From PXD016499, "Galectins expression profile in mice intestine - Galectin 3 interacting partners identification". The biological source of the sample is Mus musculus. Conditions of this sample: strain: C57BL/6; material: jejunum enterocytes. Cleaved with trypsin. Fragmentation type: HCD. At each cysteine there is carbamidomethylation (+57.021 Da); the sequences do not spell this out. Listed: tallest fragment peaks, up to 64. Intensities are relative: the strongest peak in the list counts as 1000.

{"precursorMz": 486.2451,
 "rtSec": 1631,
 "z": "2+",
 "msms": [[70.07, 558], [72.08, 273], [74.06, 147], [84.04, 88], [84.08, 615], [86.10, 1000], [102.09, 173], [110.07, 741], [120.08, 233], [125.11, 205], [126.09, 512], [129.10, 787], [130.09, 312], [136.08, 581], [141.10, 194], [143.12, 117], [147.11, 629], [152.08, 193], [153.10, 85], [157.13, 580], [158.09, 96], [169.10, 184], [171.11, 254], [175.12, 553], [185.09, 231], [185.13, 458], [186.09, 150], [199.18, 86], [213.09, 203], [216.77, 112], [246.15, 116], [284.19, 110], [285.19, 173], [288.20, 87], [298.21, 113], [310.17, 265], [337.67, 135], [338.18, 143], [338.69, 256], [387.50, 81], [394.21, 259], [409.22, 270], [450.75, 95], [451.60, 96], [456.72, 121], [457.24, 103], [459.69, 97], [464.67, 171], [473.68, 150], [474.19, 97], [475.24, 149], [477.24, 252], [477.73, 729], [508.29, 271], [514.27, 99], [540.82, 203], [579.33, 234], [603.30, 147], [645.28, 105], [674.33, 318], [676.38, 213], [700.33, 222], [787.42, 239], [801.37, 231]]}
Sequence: [+42.0106]-KTGEGFYK - 90%
Modifications: acetylation on the N-terminus | Theoretical neutral mass: 970.4760 Da | Precursor mass error: -0.4 ppm | Cleavages seen: 5 of 7 | From protein: Hydroxyacyl-coenzyme A dehydrogenase, mitochondrial (Hadh, Q61425) | Species: Mus musculus | Order taken from the database: G3-E4, G5-F6
Annotated peaks:
m/z 74.06: Imm-T
m/z 84.04: Imm-E-H2O
m/z 84.08: Imm-K-NH3
m/z 120.08: Imm-F
m/z 129.10: y1-H2O
m/z 130.09: y1-NH3
m/z 136.08: Imm-Y
m/z 143.12: a1
m/z 147.11: y1
m/z 171.11: b1
m/z 310.17: y2
m/z 477.24: p-H2O++
m/z 477.73: p-NH3++
m/z 514.27: y4
m/z 645.28: b6-NH3
m/z 700.33: y6
m/z 801.37: y7